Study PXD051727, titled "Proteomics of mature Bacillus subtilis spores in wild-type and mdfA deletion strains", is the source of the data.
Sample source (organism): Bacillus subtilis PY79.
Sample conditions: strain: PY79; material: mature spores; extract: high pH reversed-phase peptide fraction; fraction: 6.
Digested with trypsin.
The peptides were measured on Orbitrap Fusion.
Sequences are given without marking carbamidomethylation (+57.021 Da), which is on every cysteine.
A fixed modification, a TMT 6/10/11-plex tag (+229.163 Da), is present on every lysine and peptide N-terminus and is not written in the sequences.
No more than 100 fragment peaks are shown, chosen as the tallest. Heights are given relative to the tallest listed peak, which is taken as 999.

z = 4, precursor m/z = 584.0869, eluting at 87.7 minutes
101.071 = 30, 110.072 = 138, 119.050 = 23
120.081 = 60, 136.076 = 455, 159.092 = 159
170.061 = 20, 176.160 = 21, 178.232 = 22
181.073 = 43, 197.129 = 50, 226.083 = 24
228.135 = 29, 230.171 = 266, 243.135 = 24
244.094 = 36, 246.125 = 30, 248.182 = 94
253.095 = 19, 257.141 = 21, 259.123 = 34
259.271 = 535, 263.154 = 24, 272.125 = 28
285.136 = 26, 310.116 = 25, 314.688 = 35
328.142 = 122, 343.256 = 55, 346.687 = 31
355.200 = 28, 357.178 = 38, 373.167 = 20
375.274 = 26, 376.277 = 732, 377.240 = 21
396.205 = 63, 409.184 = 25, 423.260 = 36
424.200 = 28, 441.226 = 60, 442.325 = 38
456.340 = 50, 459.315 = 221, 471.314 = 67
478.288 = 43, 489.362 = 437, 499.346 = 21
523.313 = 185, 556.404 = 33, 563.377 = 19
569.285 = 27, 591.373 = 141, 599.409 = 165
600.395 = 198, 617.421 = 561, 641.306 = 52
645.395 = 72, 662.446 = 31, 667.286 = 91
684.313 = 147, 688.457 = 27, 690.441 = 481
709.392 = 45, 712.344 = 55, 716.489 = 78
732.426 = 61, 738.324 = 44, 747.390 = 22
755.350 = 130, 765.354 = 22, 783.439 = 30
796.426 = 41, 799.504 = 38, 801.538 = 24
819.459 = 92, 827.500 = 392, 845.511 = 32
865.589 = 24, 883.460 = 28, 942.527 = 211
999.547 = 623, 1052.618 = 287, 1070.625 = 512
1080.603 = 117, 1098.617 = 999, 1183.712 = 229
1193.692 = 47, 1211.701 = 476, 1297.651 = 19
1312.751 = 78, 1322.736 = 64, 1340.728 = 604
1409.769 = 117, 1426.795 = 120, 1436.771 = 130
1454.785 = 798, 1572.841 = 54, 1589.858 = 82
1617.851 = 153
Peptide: FTLVHN[Deamidated]GVIENYVQLK
ID confidence: very strong
Monoisotopic mass: 2332.3197 Da | Precursor mass error: -0.5 ppm | Taxon: Bacillus subtilis | Measured neutral mass: 2332.318 Da | Residues the ladder does not order: E10-N11
Matched peaks: 376.277 (y1); 489.362 (y2); 617.421 (y3); 716.489 (y4); 377.240 (b1); 478.288 (b2); 591.373 (b3); 690.441 (b4); 827.500 (b5); 942.527 (b6); 999.547 (b7); 1098.617 (b8); 1211.701 (b9); 1454.785 (b11); 1617.851 (b12); 599.409 (y3-H2O); 600.395 (y3-NH3); 1080.603 (b8-H2O); 1193.692 (b9-H2O); 1322.736 (b10-H2O); 1436.771 (b11-H2O); 563.377 (a3); 662.446 (a4); 799.504 (a5); 1070.625 (a8); 1183.712 (a9); 1426.795 (a11); 1589.858 (a12); 226.083 (int EN-H2O); 228.135 (int VQ); 243.135 (int IE); 244.094 (int EN); 253.095 (int HN[Deamidated]); 272.125 (int N[Deamidated]GV); 310.116 (int HN[Deamidated]G); 357.178 (int IEN); 409.184 (int VHN[Deamidated]G); 101.071 (imm Q); 110.072 (imm H); 120.081 (imm F); 136.076 (imm Y); 230.171 (cleaved tag)